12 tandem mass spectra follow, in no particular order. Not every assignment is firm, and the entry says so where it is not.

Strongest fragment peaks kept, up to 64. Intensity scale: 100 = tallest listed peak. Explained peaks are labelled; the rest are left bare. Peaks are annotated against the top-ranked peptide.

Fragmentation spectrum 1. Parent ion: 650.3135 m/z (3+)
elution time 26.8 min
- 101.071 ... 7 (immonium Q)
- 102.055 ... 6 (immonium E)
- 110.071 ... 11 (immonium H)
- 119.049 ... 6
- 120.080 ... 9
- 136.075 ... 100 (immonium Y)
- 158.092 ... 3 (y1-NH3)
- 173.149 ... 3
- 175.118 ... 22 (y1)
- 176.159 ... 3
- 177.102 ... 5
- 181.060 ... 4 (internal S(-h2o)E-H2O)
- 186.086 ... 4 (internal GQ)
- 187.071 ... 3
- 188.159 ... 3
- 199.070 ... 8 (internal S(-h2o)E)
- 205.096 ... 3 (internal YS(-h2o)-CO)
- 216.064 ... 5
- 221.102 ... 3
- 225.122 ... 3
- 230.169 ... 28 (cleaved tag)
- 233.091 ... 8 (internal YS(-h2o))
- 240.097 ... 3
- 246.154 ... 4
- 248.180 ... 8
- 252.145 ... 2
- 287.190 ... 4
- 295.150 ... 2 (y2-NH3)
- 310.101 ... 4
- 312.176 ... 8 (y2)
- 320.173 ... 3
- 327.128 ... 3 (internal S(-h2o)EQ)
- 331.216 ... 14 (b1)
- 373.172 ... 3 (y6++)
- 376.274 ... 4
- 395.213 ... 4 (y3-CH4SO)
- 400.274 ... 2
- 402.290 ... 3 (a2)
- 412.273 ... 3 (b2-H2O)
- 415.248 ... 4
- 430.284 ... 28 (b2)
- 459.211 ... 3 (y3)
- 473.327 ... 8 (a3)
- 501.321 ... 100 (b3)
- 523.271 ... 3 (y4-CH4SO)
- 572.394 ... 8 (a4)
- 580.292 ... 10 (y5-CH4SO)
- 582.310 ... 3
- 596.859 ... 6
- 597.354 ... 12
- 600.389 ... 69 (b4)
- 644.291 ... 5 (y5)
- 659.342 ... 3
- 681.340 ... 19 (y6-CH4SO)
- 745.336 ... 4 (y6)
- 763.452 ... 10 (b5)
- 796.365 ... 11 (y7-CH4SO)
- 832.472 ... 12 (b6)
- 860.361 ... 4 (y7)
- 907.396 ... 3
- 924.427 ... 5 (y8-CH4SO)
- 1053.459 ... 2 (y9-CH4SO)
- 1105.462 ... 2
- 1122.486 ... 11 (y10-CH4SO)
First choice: (tmt)-TVAVYS(-h2o)EQDTGQM(ox)HR (80%); (tmt)-TVAVYSE(-h2o)QDTGQM(ox)HR (5%)
Neutral mass: 1947.919 Da

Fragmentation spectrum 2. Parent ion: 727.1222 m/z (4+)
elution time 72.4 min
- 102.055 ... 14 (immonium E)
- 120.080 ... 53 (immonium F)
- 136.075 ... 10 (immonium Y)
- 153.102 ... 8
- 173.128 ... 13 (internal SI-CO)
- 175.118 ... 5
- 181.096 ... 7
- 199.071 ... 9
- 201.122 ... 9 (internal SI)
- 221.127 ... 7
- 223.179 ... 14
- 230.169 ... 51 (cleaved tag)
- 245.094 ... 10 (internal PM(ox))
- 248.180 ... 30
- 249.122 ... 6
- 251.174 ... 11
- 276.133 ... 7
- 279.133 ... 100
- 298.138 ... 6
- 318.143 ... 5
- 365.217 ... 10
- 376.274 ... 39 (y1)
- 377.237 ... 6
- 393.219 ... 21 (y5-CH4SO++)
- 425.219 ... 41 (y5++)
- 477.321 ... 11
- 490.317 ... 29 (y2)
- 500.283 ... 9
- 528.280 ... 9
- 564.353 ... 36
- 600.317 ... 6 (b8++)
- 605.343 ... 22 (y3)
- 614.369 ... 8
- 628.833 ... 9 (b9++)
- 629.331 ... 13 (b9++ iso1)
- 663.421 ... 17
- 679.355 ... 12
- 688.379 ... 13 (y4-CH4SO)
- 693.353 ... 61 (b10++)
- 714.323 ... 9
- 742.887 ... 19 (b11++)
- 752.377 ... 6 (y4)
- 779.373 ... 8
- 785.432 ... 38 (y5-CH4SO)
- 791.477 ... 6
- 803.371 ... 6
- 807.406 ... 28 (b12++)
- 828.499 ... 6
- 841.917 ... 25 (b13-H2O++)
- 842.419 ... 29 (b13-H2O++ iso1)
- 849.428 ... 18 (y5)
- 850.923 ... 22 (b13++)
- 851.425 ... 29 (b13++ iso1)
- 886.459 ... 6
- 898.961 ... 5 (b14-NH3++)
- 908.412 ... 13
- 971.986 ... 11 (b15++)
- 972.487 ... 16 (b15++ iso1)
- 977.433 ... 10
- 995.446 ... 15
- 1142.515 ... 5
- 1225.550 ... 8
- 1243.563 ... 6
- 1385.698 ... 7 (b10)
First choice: (tmt)-IREYFGGFGEVESIELPM(ox)DNK(tmt) isolated at M+1 (99%)
PTMs: a TMT 6/10/11-plex tag on the N-terminus, oxidation on M18 and a TMT 6/10/11-plex tag on K21; Chemical formula: C125[13C]8H204N28[15N]2O40S; Explained intensity: 61%; Bonds covered: 12 of 20; Protein's organism: Mus musculus; Neutral mass: 2904.460 Da (M+1 peak)

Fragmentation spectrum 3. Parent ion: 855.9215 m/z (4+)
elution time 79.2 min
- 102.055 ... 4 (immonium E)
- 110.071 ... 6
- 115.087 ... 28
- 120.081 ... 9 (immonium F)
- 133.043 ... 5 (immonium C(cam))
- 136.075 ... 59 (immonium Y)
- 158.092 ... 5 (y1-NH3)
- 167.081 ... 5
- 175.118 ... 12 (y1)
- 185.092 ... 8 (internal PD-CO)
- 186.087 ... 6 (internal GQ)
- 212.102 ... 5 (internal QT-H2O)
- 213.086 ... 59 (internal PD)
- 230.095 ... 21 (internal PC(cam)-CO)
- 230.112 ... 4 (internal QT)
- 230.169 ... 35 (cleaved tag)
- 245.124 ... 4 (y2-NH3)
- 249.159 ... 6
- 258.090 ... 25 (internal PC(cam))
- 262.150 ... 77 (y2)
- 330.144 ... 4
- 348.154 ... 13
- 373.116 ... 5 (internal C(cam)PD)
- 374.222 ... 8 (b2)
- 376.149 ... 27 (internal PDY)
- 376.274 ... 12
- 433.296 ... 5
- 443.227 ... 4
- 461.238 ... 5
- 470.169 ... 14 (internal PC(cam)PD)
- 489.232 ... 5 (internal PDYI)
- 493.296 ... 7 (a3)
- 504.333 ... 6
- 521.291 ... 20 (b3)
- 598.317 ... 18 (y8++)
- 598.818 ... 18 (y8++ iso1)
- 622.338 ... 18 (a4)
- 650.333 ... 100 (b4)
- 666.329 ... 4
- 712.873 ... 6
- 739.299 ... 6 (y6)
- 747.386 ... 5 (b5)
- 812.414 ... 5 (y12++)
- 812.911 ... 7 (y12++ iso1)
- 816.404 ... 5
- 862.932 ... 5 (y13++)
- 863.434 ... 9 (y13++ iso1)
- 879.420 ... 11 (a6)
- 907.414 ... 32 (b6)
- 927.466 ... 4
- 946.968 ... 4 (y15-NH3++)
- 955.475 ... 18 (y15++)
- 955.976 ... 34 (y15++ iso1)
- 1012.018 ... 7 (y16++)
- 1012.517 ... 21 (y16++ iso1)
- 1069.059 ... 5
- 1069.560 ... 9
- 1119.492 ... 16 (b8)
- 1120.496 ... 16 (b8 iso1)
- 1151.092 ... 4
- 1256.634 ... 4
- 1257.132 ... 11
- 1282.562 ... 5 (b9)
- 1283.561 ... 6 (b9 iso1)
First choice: (tmt)-GSFEPC(cam)PDYILGQTAEIDK(tmt)VTC(cam)TDSR isolated at M+3 (95%)
PTMs: a TMT 6/10/11-plex tag on the N-terminus, carbamidomethylation on C6, a TMT 6/10/11-plex tag on K19 and carbamidomethylation on C22; Chemical formula: C141[13C]8H235N35[15N]2O50S2; Explained intensity: 84%; Bonds covered: 15 of 25; Protein's organism: Mus musculus; Neutral mass: 3419.657 Da (M+3 peak)

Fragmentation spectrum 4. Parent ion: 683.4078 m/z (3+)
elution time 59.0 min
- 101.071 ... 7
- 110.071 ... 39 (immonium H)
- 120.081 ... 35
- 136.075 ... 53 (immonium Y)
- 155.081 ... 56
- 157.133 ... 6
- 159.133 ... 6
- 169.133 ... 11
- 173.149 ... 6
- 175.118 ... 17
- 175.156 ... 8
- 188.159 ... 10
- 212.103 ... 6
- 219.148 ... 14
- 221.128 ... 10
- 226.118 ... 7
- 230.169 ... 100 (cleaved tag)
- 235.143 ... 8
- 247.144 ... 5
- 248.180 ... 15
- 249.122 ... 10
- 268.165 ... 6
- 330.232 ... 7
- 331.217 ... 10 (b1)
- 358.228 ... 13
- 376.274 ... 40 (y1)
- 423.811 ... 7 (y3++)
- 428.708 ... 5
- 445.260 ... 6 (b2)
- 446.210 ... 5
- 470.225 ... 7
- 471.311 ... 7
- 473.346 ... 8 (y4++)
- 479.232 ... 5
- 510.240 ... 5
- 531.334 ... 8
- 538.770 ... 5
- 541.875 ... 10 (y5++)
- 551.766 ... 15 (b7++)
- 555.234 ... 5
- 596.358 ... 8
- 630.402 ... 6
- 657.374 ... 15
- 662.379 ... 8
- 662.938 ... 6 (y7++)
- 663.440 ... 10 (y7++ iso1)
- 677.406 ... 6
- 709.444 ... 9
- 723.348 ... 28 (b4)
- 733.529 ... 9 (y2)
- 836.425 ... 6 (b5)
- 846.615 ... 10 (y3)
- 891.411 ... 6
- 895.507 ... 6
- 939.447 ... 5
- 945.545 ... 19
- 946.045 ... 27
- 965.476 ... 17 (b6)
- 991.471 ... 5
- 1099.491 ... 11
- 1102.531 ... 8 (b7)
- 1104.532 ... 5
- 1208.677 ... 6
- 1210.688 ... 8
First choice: (tmt)-TNYDIEHVIK(tmt)K(tmt) isolated at M+1 (99%)
PTMs: a TMT 6/10/11-plex tag on the N-terminus, a TMT 6/10/11-plex tag on K10 and a TMT 6/10/11-plex tag on K11; Chemical formula: C85[13C]12H158N19[15N]3O25; Explained intensity: 45%; Bonds covered: 9 of 10; Protein's organism: Mus musculus; Neutral mass: 2047.202 Da (M+1 peak)

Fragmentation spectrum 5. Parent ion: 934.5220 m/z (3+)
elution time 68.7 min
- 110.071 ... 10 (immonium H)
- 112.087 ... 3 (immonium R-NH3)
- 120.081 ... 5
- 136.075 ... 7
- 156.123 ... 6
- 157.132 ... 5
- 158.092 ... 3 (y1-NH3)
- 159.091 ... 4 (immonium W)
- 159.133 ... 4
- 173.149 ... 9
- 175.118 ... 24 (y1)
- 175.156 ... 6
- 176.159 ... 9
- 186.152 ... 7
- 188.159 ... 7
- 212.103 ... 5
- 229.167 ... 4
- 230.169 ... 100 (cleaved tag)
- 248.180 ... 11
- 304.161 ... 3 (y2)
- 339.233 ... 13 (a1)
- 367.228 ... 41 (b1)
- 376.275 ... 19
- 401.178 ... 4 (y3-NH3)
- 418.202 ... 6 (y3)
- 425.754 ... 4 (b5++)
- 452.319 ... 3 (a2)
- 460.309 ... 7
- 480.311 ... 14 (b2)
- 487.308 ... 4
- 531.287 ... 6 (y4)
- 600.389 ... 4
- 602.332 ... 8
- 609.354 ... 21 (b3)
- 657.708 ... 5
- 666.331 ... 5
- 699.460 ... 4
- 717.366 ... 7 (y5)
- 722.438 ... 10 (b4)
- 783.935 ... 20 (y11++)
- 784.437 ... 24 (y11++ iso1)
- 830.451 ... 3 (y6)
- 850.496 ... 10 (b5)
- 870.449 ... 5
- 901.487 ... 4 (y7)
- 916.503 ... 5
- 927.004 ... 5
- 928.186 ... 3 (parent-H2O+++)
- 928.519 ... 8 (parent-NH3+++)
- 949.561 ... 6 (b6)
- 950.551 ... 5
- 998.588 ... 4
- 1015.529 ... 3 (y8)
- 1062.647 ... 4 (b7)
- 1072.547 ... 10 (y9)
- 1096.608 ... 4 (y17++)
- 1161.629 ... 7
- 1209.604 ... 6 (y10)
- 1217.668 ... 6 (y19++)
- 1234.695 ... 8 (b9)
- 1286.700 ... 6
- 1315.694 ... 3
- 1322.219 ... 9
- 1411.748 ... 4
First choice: (tmt)-HIEIQVLGDK(tmt)HGNALWLNER isolated at M+1 (99%)
PTMs: a TMT 6/10/11-plex tag on the N-terminus and a TMT 6/10/11-plex tag on K10; Chemical formula: C120[13C]8H204N34[15N]2O34; Explained intensity: 67%; Bonds covered: 18 of 19; Protein's organism: Mus musculus; Neutral mass: 2800.544 Da (M+1 peak)

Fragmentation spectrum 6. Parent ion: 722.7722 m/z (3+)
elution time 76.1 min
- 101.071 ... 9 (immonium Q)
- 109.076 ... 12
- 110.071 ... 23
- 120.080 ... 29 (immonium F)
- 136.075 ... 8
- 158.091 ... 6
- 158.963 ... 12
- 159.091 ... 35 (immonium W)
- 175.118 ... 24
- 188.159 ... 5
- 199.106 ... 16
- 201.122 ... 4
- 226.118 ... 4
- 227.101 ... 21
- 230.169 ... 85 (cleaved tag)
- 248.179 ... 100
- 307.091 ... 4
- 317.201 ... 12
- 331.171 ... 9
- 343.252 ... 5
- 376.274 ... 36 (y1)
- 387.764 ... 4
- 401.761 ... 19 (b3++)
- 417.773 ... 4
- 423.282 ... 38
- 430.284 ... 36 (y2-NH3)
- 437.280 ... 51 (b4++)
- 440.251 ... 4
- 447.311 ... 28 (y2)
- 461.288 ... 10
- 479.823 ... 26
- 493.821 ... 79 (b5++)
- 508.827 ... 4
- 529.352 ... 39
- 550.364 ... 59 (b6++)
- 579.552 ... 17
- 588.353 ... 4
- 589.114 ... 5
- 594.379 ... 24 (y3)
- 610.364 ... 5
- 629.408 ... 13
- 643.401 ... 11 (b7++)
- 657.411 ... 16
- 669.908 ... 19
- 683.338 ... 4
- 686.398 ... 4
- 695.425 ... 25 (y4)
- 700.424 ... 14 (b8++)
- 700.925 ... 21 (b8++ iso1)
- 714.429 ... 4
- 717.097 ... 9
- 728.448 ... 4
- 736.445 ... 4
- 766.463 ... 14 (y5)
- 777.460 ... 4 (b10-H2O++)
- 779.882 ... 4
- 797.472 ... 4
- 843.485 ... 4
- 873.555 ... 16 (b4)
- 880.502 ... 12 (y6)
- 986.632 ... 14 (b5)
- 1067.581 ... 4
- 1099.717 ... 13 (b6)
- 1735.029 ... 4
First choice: (tmt)-K(tmt)QSALLWNATFAK(tmt) isolated at M+1 (99%)
PTMs: a TMT 6/10/11-plex tag on the N-terminus, a TMT 6/10/11-plex tag on K1 and a TMT 6/10/11-plex tag on K13; Chemical formula: C93[13C]12H168N21[15N]3O24; Explained intensity: 55%; Bonds covered: 10 of 12; Protein's organism: Mus musculus; Neutral mass: 2165.295 Da (M+1 peak)

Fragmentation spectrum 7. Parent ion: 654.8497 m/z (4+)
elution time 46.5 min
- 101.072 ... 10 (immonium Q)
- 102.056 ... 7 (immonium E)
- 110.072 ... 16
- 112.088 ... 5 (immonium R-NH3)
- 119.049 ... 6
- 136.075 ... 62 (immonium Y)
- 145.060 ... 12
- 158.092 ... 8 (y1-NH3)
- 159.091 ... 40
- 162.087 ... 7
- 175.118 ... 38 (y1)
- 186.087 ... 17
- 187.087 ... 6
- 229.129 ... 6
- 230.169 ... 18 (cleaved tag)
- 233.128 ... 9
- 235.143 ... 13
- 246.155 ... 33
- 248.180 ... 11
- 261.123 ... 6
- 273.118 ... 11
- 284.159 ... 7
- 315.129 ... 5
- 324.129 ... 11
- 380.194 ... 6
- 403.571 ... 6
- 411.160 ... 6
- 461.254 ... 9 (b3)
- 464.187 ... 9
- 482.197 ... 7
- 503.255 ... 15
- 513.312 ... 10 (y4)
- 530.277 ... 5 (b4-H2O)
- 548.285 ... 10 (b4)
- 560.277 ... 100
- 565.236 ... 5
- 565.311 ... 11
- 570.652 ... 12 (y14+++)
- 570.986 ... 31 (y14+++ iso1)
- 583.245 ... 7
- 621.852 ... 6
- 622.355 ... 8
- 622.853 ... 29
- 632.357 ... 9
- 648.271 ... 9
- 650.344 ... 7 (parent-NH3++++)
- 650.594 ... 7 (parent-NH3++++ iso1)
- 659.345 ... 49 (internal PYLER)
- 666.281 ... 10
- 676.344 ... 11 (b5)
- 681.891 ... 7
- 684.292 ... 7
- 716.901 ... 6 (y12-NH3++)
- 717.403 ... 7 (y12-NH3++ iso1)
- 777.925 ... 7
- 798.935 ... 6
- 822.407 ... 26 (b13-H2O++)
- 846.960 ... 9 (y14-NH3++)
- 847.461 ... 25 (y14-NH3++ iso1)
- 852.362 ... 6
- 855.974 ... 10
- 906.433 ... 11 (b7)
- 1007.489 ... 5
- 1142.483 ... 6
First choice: (tmt)-SGSSQTEPYLERPSPTRPLQR isolated at M+1 (75%)
Neutral mass: 2615.370 Da (M+1 peak)

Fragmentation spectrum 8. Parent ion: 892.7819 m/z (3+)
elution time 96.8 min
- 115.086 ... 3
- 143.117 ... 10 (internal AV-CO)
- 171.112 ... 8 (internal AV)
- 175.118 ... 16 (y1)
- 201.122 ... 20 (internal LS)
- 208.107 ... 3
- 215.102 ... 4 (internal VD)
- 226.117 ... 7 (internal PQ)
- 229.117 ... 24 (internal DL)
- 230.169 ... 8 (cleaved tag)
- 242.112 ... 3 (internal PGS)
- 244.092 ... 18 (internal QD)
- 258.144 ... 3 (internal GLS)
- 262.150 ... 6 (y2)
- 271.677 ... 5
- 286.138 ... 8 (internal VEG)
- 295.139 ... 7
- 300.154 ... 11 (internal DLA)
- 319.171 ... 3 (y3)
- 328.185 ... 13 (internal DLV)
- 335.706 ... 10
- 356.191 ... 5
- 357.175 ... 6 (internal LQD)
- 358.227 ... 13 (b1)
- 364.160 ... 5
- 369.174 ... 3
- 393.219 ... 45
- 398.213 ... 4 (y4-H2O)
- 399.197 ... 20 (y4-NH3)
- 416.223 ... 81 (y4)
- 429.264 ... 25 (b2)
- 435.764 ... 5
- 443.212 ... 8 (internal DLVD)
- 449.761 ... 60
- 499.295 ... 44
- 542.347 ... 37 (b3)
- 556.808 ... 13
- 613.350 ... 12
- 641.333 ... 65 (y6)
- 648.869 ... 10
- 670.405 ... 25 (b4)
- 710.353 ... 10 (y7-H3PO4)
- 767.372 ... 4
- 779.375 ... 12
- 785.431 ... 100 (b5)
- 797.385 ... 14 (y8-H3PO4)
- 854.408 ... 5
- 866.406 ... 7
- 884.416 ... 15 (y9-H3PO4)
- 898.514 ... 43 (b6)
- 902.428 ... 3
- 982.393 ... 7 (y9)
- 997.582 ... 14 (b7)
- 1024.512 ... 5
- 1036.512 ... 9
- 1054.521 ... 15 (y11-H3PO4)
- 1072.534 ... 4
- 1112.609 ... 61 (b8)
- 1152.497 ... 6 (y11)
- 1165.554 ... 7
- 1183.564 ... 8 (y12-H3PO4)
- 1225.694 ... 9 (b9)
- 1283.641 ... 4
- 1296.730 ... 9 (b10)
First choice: (tmt)-QALQDLVDLAVEGLSSS(ph)PQPGSR (95%)
PTMs: a TMT 6/10/11-plex tag on the N-terminus and phosphorylation on S17; Chemical formula: C108[13C]4H188N30[15N]O42P; Precursor error: -4.9 ppm; Explained intensity: 72%; Bonds covered: 17 of 22; Protein's organism: Mus musculus; Neutral mass: 2675.324 Da

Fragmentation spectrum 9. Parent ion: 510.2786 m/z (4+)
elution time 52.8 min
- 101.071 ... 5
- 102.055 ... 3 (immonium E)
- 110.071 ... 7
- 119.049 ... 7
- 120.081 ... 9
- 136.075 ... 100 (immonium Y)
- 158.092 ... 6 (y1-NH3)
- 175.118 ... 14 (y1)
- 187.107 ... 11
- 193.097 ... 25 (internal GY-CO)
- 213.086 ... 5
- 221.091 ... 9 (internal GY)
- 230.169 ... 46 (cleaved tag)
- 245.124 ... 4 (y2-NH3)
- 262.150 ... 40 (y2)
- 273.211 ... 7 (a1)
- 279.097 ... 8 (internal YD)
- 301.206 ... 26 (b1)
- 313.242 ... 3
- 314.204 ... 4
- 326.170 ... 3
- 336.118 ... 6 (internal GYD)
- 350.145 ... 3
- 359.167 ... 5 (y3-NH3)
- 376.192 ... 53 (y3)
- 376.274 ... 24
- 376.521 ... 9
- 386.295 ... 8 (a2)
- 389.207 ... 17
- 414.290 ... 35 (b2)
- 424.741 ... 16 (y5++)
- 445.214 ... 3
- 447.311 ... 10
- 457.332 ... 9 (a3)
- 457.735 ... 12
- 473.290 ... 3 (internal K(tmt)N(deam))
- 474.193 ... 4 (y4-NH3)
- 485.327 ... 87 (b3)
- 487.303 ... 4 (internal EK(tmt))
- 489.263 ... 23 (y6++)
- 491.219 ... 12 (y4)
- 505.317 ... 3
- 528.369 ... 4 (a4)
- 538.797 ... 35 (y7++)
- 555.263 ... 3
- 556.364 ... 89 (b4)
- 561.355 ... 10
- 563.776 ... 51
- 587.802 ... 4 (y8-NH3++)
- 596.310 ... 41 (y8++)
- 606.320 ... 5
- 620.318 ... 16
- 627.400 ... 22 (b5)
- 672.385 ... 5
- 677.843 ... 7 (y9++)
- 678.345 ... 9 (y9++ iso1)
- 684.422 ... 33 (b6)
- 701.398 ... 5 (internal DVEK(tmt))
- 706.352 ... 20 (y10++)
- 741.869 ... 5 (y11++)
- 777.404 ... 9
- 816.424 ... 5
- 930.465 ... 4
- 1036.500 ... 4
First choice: (tmt)-ALAAAGYDVEK(tmt)N(deam)NSR (90%); (tmt)-ALAAAGYDVEK(tmt)NN(deam)SR (10%)
PTMs: a TMT 6/10/11-plex tag on the N-terminus, a TMT 6/10/11-plex tag on K11 and deamidation on N12; Chemical formula: C82[13C]8H146N22[15N]2O29; Precursor error: -2.1 ppm; Explained intensity: 77%; Bonds covered: 14 of 14; Neutral mass: 2037.085 Da

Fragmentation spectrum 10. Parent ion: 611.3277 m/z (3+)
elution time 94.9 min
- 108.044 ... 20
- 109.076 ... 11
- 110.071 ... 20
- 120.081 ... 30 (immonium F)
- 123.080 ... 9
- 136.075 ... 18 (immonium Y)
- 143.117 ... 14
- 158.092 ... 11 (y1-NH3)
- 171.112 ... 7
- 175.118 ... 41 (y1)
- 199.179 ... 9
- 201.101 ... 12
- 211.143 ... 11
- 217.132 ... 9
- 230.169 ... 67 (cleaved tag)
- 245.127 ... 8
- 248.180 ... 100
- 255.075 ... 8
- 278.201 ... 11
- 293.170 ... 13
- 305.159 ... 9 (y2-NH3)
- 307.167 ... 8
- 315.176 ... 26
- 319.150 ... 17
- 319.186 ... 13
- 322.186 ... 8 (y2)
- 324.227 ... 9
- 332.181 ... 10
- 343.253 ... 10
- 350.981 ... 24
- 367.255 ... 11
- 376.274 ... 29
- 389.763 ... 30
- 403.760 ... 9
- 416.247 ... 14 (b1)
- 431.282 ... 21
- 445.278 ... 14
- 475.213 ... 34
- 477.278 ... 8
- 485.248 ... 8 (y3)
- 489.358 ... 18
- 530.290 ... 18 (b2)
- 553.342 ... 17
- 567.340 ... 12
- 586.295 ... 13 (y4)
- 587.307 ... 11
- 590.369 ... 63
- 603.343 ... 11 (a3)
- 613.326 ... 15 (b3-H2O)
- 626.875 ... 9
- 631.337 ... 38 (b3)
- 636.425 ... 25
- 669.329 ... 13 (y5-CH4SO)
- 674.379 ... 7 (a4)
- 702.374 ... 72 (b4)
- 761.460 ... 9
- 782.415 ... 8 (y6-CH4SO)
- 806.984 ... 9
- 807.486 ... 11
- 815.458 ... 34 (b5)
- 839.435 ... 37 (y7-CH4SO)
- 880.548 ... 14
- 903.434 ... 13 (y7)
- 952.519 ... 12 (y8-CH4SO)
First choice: (tmt)-WNTALIGLM(ox)TYFR isolated at M+1 (99%)
PTMs: a TMT 6/10/11-plex tag on the N-terminus and oxidation on M9; Chemical formula: C83[13C]4H132N19[15N]O21S; Explained intensity: 40%; Bonds covered: 10 of 12; Protein's organism: Mus musculus; Neutral mass: 1830.961 Da (M+1 peak)

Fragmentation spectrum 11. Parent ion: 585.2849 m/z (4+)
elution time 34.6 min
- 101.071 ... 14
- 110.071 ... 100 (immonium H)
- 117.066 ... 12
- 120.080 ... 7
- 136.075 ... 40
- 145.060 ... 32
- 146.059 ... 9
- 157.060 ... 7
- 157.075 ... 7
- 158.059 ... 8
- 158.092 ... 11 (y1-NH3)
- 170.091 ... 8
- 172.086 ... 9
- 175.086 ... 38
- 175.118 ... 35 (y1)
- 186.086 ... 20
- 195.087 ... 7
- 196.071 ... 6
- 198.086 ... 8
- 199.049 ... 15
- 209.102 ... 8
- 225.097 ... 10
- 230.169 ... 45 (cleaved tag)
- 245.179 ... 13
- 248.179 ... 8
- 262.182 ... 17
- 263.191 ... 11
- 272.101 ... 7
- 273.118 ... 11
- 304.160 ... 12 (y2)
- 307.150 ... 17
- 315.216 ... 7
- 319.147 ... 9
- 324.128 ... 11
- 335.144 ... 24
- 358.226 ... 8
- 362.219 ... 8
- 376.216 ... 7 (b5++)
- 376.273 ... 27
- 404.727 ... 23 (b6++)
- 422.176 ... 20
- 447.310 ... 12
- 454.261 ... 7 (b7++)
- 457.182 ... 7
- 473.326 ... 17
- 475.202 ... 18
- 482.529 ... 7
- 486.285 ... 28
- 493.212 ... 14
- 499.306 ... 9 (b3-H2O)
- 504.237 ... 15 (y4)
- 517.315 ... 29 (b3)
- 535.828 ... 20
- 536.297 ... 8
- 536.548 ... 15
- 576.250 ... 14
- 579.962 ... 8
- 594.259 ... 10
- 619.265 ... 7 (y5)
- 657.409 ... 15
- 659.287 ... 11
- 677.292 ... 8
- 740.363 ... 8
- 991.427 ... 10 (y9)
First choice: (tmt)-VSTPHGVSAGSHGSVEDAEER isolated at M+1 (90%)
PTMs: a TMT 6/10/11-plex tag on the N-terminus; Chemical formula: C93[13C]4H154N29[15N]O37; Explained intensity: 31%; Bonds covered: 9 of 20; Protein's organism: Mus musculus; Neutral mass: 2337.110 Da (M+1 peak)

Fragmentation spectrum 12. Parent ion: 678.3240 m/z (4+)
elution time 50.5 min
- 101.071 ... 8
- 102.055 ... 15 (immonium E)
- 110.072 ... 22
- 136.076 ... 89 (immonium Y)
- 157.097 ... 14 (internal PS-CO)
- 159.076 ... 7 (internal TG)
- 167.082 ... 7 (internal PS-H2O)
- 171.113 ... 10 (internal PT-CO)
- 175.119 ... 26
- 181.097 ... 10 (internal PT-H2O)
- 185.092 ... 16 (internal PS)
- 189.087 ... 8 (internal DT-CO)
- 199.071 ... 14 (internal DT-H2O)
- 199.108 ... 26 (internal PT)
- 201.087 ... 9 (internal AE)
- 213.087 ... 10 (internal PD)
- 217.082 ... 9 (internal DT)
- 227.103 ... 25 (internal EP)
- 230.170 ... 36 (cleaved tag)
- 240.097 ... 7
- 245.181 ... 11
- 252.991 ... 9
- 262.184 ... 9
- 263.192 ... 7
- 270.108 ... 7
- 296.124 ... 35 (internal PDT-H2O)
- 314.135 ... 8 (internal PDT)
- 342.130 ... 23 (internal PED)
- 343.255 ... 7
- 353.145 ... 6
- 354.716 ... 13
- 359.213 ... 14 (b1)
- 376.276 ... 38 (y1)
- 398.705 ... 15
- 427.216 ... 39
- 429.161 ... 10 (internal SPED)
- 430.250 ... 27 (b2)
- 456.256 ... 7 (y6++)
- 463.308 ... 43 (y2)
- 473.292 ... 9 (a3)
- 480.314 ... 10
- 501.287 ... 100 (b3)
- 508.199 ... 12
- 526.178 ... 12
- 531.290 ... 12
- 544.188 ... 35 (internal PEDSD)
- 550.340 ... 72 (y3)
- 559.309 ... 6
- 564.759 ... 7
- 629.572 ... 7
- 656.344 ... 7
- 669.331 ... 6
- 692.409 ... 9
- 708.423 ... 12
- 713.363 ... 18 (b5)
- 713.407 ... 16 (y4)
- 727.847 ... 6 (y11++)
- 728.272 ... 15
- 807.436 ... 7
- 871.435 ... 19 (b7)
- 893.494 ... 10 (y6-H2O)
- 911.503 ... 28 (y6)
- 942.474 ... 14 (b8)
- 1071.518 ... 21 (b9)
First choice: (tmt)-EAAPDTGAEPSPEDSDPTYSSK(tmt) isolated at M+1 (99%)
PTMs: a TMT 6/10/11-plex tag on the N-terminus and a TMT 6/10/11-plex tag on K22; Chemical formula: C109[13C]8H179N25[15N]2O46; Explained intensity: 74%; Bonds covered: 13 of 21; Protein's organism: Mus musculus; Neutral mass: 2709.267 Da (M+1 peak)

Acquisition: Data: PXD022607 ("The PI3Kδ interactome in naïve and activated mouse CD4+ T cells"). Taxon: Mus musculus. Conditions of this sample: material: CD4+ T cell blasts; extract: streptavidin affinity purification; mixed: p110δ-AviTag vs control pull-down, unstimulated vs TCR-stimulated. The digest was prepared with trypsin. These are HCD spectra acquired on Q Exactive Plus.